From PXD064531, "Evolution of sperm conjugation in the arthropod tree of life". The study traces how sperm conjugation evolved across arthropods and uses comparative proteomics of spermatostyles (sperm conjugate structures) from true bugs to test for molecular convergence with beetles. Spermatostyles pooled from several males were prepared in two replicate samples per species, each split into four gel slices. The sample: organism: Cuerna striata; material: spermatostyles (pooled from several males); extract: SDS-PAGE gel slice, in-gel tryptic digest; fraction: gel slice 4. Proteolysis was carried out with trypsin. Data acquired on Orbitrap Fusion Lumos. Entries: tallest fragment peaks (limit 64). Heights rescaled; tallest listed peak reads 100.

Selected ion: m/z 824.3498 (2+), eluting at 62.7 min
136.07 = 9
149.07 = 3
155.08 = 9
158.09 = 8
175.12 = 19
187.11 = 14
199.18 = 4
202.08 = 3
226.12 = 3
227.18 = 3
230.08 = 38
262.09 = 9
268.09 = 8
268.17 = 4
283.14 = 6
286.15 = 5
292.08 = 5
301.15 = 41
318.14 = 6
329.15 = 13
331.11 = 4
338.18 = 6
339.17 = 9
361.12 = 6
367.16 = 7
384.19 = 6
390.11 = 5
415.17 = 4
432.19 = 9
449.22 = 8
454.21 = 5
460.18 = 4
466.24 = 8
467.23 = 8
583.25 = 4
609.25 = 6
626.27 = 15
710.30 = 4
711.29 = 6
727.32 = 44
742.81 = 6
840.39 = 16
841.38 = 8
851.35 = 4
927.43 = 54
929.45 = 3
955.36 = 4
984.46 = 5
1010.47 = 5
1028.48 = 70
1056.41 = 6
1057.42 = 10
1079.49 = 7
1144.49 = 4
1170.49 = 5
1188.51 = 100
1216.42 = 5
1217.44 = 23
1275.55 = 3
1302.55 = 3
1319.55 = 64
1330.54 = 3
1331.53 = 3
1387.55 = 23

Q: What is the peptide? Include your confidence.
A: GGDVMC[Carbamidomethyl]TSITC[Carbamidomethyl]YQR - 99%

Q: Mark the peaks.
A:
y1+: 175.12
y3+: 466.24
y4+: 626.27
y5+: 727.32
y7+: 927.43
y8+: 1028.48
y9+: 1188.51
y10+: 1319.55
b3+: 230.08
b4+: 329.15
y1-NH3+: 158.09
y2-NH3+: 286.15
y3-NH3+: 449.22
y4-NH3+: 609.25
y5-NH3+: 710.30
y8-H2O+: 1010.47
a3+: 202.08
a4+: 301.15
int C[Carbamidomethyl]T: 262.09
int MC[Carbamidomethyl]: 292.08
Likely interfering peptide: YPGLC[Carbamidomethyl]TDEEDEYR [z=2] - b3+ 318.14, y2+ 338.18, y3+ 467.23, y5+ 711.29, y7+ 955.36, y8+ 1056.41